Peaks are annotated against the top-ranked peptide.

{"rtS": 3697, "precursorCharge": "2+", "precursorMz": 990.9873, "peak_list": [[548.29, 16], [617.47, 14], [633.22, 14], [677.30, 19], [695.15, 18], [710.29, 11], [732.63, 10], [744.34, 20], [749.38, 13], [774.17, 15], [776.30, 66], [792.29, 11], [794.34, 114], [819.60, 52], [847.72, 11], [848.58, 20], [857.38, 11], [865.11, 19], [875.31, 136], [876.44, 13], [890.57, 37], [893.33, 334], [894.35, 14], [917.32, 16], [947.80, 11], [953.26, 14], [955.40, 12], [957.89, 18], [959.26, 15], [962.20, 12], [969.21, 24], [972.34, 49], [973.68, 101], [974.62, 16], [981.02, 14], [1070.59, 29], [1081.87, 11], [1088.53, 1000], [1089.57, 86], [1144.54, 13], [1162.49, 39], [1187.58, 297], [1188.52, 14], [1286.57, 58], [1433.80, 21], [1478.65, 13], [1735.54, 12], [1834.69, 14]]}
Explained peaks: 819.60 is y8 | 890.57 is y9 +A | 1088.53 is y11 +PT | 1187.58 is y12 +V | 1286.57 is y13 +V | 1433.80 is y14 +F | 794.34 is b7 | 893.33 is b8 +V | 1162.49 is b11 +PTA | 1070.59 is y11-18 | 776.30 is b7-18 | 875.31 is b8-18 | 972.34 is b9-18 | 876.44 is b8-18 iso1 | 894.35 is b8 iso1 | 1089.57 is y11 iso1 | 1188.52 is y12 iso1
Suggested sequence: MEATDFVVPTASDNSGLVK, 99%
PTMs: none; Monoisotopic mass: 1979.9510 Da; Observed mass: 1979.960 Da; Residues whose order the peaks leave open: M1-D5, P9-T10, S12-K19

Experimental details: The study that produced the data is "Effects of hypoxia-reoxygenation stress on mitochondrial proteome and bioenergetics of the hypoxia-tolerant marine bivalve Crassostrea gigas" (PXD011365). Species: Magallana gigas. Protein cleavage by trypsin. Which fragmentation method? CID. Fragment m/z values are accurate only to about 0.5.